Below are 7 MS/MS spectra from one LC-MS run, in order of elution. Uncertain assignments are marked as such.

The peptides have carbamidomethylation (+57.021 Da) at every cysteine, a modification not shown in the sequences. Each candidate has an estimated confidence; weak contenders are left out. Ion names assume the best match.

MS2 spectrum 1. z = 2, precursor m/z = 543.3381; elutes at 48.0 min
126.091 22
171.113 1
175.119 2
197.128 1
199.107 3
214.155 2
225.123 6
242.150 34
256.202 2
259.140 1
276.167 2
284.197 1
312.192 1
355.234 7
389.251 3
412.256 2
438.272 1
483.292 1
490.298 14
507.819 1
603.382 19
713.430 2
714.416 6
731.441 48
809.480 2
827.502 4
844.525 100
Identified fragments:
175.119,y1 +R
276.167,y2 +T
389.251,y3 +L
490.298,y4 +T
603.382,y5 +I
731.441,y6 +Q
844.525,y7 +L
242.150,b2 +[Acetyl]-AK
355.234,b3 +L
483.292,b4 +Q
259.140,y2-NH3
713.430,y6-H2O
714.416,y6-NH3
827.502,y7-NH3
225.123,b2-NH3
214.155,a2
Proposed peptide: [Acetyl]-AKLQITLTR [75%]; alternatively AK[Acetyl]LQITLTR [25%]
The peaks do not settle the modification site.

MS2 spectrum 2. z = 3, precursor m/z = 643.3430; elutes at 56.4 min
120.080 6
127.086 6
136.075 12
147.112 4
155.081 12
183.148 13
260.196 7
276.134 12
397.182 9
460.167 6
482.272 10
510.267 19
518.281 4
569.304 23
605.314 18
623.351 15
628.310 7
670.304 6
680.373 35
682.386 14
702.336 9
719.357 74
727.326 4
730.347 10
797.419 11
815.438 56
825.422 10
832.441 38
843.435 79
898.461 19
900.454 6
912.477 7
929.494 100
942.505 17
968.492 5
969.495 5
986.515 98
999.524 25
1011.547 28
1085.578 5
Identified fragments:
147.112,y1 +K
260.196,y2 +L
518.281,y4 +EE
605.314,y5 +S
719.357,y6 +N
832.441,y7 +I
929.494,y8 +P
986.515,y9 +G
1085.578,y10 +V
397.182,b4
510.267,b5 +L
623.351,b6 +L
680.373,b7 +G
843.435,b8 +Y
942.505,b9 +V
999.524,b10 +G
702.336,y6-NH3
969.495,y9-NH3
155.081,b2-H2O
825.422,b8-H2O
482.272,a5
815.438,a8
460.167,int NSEE
670.304,int PINSEE
136.075,imm Y
Proposed peptide: ATSHLLGYVGPINSEELK [99%]

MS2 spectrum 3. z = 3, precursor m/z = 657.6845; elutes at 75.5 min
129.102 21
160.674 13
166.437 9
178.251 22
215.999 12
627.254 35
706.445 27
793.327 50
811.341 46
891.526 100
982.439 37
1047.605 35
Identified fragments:
706.445,y6
891.526,y8 +NA
1047.605,y10 +GV
627.254,b6
811.341,b8 +PS
129.102,y1-H2O
793.327,b8-H2O
Proposed peptide: AVHGM[Oxidation]DPSIGVNAGLYLLK [90%]

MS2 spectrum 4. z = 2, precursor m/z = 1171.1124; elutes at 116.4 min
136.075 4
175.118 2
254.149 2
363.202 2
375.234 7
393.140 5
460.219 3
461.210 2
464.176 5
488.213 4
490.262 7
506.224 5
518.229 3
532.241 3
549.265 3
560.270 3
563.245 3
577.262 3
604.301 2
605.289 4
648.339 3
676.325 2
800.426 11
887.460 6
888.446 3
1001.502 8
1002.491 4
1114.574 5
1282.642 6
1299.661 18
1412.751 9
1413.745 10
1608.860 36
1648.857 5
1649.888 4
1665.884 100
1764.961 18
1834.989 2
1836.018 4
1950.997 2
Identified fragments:
175.118,y1 +R
375.234,y3 +LS
490.262,y4 +D
604.301,y5 +N
800.426,y7 +PV
887.460,y8 +S
1001.502,y9 +N
1114.574,y10 +L
1299.661,y12 +QG
1412.751,y13 +L
1608.860,y15 +PV
1665.884,y16 +G
1764.961,y17 +V
1836.018,y18 +A
1950.997,y19 +D
506.224,b5
577.262,b6 +A
676.325,b7 +V
1282.642,y12-NH3
1648.857,y16-NH3
488.213,b5-H2O
549.265,a6
254.149,int VGP
393.140,int GGYD
136.075,imm Y
1413.745,y13 isotope
Proposed peptide: LGGYDAVGPVLQGLNSPVNDLSR [99%]

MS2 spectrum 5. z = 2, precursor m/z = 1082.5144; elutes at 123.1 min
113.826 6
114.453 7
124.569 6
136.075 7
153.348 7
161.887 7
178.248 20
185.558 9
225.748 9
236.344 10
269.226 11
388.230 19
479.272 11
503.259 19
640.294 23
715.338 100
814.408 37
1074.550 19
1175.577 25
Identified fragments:
388.230,y4
503.259,y5 +D
715.338,y7 +PD
814.408,y8 +V
1074.550,y10 +FI
640.294,b6
136.075,imm Y
Proposed peptide: [Gln->pyro-Glu]-QLATNEGYETFIVPDDVGGR [90%]

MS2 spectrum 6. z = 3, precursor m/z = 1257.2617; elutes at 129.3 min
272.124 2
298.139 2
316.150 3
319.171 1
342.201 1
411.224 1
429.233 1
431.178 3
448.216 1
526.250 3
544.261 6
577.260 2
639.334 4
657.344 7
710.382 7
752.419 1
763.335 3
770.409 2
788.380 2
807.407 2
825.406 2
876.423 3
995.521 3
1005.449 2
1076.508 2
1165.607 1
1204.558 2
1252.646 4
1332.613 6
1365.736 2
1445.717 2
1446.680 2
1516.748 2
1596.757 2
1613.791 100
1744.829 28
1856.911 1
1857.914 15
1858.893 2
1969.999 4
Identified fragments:
710.382,y6
825.406,y7 +D
995.521,y9 +GI
1165.607,y11 +GL
1252.646,y12 +S
1365.736,y13 +L
272.124,b3 +AAE
807.407,y7-H2O
Proposed peptide: AAELEGEFAEMNGWNAEADAANLLSGLGIDPTLHDK [60%]
Further peaks fit a co-eluting peptide: IDSVEILMPALQQAELWEESGR (2+), giving b3 316.150, y3 319.171, y4 448.216, b5 544.261, y5 577.260, b6 657.344, y6 763.335, y7 876.423, y10 1204.558, y11 1332.613, y14 1613.791, y15 1744.829, y16 1857.914

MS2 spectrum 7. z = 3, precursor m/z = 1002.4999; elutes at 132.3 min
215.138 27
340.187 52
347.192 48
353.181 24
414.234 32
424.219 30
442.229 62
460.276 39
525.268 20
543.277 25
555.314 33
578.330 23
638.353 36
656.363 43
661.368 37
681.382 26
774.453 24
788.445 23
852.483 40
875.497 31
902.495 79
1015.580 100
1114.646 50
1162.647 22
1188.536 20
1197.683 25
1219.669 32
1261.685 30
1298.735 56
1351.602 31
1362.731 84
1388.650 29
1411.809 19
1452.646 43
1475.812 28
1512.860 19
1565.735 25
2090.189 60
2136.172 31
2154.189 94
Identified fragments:
1188.536,y12
1351.602,y13 +Y
1452.646,y14 +T
1565.735,y15 +L
340.187,b3 +LPE
681.382,b6 +IVE
1388.650,y14-CH4SO
Proposed peptide: LPEIVEIAEEFGLLTYVDDAHGSGVM[Oxidation]GK [60%]
Further peaks fit a co-eluting peptide: EIAGAITPVPGGVGPLTITM[Oxidation]VLNNTLLAEK (3+), giving y3 347.192, b5 442.229, y4 460.276, b6 555.314, b7 656.363, b9 852.483, y8 902.495, y9 1015.580, y10 1114.646, b13 1162.647, b14 1219.669, y11 1261.685, y12 1362.731, y13 1475.812, y21 2154.189

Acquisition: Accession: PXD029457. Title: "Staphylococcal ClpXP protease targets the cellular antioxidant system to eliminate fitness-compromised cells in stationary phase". Material from Staphylococcus aureus was analysed. The study asks how Staphylococcus aureus maintains population fitness in stationary phase after growth with excess glucose, proposing that acetate-induced protein damage triggers ClpXP-dependent cell death by degrading antioxidant capacity. Proteomes of a clpP mutant and wild type were compared in stationary phase, with three biological replicates per group. Protease used: trypsin. Mass spectrometer used: Orbitrap Fusion Lumos.